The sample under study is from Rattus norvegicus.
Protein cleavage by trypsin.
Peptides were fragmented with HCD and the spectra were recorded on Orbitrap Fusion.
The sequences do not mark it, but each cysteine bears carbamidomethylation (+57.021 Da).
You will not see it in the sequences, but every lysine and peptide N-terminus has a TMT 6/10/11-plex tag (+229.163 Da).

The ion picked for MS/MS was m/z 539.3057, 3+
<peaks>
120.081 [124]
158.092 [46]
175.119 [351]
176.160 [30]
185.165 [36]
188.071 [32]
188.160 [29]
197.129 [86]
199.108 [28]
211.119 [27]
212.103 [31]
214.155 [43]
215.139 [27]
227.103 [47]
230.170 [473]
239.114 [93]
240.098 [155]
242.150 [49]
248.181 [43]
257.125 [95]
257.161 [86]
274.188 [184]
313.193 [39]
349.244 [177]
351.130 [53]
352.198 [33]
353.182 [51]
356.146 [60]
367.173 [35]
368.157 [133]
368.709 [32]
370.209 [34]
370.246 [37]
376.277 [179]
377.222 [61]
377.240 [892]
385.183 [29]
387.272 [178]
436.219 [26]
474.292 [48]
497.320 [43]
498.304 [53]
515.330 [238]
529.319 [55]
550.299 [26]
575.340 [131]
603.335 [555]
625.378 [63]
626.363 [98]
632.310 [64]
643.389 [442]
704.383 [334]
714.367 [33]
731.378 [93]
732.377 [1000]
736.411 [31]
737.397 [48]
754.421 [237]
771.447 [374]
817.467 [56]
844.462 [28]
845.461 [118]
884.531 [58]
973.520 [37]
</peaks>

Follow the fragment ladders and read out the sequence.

With m/z 539.3057 and charge 3+, the precursor has a neutral mass of 1614.895 Da.

The y series goes from the C-terminus, and its starting value is water plus a proton (19.018):
y1 175.119: +156.101 = R
y2 274.188: +99.069 = V
y3 387.272: +113.084 = L/I
y4 515.330: +128.058 = Q
y5 643.389: +128.059 = Q
y6 771.447: +128.058 = Q
y7 884.531: +113.084 = L/I
Taking the last y ion from MH+ leaves 731.37 = a gap that this step does not resolve

b ladder as read from the N-terminus, with a proton (1.007) as the base:
b1 377.240: +376.233 = F with the terminal +229.16
b2 474.292: +97.052 = P
b3 603.335: +129.043 = E
b4 732.377: +129.042 = E
b5 845.461: +113.084 = L/I
b6 973.520: +128.059 = Q

The matched peptide reads FPEEIQQQIVR and has a calculated mass of 1614.893 Da. The ladders do not distinguish L from I.

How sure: 0.99
Labelled peaks: immonium F at 120.081 | y1-17 at 158.092 | y1 at 175.119 | int. PE-28 at 199.108 | int. IQ-28 at 214.155 | int. PE at 227.103 | intact tag at 230.170 | int. IQ at 242.150 | int. QQ at 257.125 | y2-17 at 257.161 | y2 at 274.188 | a1 at 349.244 | int. PEE at 356.146 | int. IQQ at 370.209 | y3-17 at 370.246 | b1 at 377.240 | int. QQQ at 385.183 | y3 at 387.272 | b2 at 474.292 | y4-18 at 497.320 | y4-17 at 498.304 | y4 at 515.330 | a3 at 575.340 | b3 at 603.335 | y5-17 at 626.363 | y5 at 643.389 | a4 at 704.383 | b4-18 at 714.367 | b4 at 732.377 | y6-17 at 754.421 | y6 at 771.447 | a5 at 817.467 | b5 at 845.461 | y7 at 884.531 | b6 at 973.520